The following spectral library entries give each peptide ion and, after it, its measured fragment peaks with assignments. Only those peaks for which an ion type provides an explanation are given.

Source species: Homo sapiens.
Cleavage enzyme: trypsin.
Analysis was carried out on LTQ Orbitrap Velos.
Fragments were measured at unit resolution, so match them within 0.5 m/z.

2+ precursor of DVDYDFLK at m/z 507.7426
187.0;23 "a2", 215.0;25 "b2", 330.1;6 "b3", 493.1;2 "b4"
498.7;8 "prec-H2O++", 522.2;3 "y4", 685.3;9 "y5", 686.3;3 "y5 isotope"
800.3;100 "y6", 801.3;48 "y6 isotope", 868.3;4 "b7", 869.4;2 "b7 isotope"
Match probability: 99%